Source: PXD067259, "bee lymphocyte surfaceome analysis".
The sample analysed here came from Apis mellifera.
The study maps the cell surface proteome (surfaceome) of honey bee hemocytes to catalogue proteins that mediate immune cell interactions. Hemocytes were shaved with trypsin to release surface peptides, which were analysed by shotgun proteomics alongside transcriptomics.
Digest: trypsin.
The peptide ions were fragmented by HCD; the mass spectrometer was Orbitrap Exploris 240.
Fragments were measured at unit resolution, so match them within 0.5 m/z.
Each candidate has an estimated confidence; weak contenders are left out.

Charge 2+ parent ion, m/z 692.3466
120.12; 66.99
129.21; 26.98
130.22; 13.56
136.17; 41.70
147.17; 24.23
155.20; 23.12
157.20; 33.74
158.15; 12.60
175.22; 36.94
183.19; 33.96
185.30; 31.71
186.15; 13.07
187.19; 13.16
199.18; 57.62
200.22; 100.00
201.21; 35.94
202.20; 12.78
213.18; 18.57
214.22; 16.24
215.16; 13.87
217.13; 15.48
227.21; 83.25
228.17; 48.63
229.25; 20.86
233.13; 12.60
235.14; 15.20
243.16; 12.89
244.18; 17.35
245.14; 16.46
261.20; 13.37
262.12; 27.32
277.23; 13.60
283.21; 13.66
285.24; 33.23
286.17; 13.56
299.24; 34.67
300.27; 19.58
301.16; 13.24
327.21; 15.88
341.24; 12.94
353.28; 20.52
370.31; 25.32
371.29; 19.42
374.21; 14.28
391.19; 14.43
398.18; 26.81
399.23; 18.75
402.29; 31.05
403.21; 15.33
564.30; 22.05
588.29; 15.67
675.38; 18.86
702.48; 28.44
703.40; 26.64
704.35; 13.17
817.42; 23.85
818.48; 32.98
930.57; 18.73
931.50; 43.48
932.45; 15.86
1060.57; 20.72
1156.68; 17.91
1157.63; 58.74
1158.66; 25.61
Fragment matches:
175.22	y1 +R
402.29	y3 +LN
588.29	y5 +AD
702.48	y6 +N
817.42	y7 +D
930.57	y8 +I
1156.68	y10 +PE
157.20	y1-18
200.22	a2
What it could be: {"NLPEIDNADLNR": "99%"}
Formula: C57H94N18O22; Error: -0.3 ppm; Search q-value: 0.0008; Peptide ends: one end was not made by the enzyme; Stretches of unproven order: N1-L2, P3-E4, A8-D9, L10-N11